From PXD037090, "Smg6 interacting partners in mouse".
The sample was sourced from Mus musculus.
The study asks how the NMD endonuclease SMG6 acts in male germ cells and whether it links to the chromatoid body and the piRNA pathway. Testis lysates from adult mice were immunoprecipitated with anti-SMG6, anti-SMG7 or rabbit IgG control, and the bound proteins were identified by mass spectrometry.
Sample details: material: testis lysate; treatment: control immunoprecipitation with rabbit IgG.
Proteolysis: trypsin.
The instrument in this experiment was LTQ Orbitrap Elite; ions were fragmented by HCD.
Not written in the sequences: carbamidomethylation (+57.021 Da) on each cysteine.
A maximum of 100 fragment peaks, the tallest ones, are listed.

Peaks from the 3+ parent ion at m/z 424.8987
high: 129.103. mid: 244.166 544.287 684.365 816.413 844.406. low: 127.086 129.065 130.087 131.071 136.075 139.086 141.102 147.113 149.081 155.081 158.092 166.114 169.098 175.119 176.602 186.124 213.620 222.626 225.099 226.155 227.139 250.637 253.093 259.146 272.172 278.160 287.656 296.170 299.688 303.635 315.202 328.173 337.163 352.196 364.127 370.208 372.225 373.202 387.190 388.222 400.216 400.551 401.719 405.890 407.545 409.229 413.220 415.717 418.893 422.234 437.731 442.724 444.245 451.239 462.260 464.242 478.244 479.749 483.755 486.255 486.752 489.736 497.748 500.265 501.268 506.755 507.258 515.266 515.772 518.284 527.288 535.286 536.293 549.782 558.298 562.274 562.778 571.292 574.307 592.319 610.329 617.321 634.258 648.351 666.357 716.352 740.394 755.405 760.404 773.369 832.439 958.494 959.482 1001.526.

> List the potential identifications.
GKGNRPGYAGAPK, 0.99

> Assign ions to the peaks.
147.11 (y1); 244.17 (y2); 315.20 (y3); 372.23 (y4); 760.40 (y8); 515.77 (y10++); 544.29 (y11++); 405.89 (y12+++); 186.12 (b2); 415.72 (b8++); 451.24 (b9++); 958.49 (b10); 479.75 (b10++); 515.27 (b11++); 129.10 (y1-H2O); 130.09 (y1-NH3); 226.16 (y2-H2O); 227.14 (y2-NH3); 213.62 (y5-NH3++); 507.26 (y10-NH3++); 169.10 (b2-NH3); 442.72 (b9-NH3++); 506.76 (b11-NH3++); 418.89 (precursor-H2O+++); 328.17 (int. GNR); 136.08 (Imm-Y)